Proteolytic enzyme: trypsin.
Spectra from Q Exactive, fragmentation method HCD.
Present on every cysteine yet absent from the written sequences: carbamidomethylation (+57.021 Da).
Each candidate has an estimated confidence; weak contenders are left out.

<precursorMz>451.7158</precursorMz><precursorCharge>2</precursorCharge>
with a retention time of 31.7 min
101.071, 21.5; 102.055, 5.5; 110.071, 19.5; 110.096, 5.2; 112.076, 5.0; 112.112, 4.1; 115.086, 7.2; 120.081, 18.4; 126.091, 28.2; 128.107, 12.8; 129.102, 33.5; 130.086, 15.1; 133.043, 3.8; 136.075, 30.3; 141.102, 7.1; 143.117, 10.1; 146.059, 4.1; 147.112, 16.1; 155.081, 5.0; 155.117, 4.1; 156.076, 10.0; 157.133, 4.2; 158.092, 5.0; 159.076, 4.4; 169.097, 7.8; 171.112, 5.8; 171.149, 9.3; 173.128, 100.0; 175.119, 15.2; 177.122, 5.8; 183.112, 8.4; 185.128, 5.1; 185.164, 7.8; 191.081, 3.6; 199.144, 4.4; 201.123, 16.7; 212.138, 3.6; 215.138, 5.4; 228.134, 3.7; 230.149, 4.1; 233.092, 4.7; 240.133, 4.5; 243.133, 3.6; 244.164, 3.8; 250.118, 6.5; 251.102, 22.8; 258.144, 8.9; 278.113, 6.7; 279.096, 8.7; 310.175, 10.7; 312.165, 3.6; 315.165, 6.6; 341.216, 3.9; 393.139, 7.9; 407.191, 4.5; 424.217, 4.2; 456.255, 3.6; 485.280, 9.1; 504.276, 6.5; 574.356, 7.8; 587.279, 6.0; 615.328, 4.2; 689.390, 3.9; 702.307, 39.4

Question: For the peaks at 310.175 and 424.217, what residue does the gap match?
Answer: The gap equals 114.042 and corresponds to asparagine (N), which has a residue mass of 114.043.

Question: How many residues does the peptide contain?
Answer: Residues: 7.

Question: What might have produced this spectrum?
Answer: TVDYNYK
P(correct): 0.99

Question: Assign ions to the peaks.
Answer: 129.102 = y1-H2O, 130.086 = y1-NH3, 136.075 = Y immonium, 147.112 = y1, 173.128 = a2, 183.112 = b2-H2O, 201.123 = b2, 310.175 = y2, 393.139 = int. DYN, 407.191 = y3-NH3, 424.217 = y3, 587.279 = y4, 702.307 = y5

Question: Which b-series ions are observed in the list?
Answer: b2.

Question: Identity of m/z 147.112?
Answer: You are looking at y1 at m/z 147.112, which corresponds to the last residue (K), charge 1+.